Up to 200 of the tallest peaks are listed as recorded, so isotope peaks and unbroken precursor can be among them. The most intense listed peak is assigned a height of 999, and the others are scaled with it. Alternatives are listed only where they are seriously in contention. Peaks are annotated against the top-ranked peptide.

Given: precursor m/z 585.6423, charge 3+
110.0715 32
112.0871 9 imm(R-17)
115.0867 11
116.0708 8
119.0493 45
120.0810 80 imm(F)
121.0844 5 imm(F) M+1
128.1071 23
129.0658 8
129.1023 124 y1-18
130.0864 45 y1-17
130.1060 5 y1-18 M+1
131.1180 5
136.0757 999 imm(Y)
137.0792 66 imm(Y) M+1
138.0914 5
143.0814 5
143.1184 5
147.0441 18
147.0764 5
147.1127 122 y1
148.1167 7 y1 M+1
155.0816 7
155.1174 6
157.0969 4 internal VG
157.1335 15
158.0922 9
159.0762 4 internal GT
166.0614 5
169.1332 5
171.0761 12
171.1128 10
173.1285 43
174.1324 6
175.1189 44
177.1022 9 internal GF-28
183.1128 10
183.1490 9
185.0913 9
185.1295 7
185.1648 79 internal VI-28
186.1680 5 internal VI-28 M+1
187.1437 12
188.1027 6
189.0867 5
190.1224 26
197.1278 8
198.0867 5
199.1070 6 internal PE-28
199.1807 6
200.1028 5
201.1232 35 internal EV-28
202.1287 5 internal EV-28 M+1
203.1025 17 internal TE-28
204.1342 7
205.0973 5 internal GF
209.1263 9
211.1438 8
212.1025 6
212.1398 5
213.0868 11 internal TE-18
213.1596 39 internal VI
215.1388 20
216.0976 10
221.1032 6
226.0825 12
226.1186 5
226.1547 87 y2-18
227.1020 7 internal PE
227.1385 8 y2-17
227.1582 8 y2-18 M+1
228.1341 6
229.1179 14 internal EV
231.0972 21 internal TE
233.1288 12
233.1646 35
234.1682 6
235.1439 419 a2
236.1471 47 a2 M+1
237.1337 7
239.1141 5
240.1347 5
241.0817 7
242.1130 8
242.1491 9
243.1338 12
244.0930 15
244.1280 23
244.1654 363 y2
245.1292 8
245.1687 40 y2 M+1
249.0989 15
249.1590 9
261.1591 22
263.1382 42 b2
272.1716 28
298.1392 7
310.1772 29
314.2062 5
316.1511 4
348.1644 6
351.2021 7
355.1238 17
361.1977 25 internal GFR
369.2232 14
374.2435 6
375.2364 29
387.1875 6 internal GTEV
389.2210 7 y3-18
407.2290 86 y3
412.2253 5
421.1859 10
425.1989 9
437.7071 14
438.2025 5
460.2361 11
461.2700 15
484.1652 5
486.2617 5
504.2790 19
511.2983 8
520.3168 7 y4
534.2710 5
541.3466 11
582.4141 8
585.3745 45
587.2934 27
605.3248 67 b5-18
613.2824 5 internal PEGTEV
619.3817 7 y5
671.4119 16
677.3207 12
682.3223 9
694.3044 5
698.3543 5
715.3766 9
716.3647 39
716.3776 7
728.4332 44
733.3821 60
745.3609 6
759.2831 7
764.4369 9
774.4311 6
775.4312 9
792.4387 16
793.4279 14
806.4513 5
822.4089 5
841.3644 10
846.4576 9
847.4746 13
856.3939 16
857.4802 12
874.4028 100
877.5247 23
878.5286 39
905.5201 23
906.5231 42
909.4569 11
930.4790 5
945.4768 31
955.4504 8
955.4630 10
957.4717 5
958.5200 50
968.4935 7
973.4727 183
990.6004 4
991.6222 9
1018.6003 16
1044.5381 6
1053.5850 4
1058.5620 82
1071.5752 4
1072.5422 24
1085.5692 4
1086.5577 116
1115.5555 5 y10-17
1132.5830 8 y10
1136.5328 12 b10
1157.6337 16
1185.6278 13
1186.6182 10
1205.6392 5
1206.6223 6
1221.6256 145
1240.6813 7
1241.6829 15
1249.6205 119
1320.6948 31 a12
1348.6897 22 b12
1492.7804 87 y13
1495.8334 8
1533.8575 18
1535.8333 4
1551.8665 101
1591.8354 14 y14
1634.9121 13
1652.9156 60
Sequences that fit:
1) YVGFRPEGTEVIYPK, strong, 90%
Mods: none
Calculated mass: 1753.9039 Da
Precursor error: +0.7 ppm
Neutral mass: 1753.905 Da

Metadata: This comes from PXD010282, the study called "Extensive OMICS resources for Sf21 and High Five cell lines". Species in the dataset: Spodoptera frugiperda and Trichoplusia ni. Sample conditions: strain: Sf21; material: cells; extract: tryptic peptides, high pH reversed-phase prefractionated; method: MaxQuant Andromeda peak list, HCD FTMS. Proteins were digested with trypsin. Fragments with a clear isotope pattern were recalculated as singly charged ions.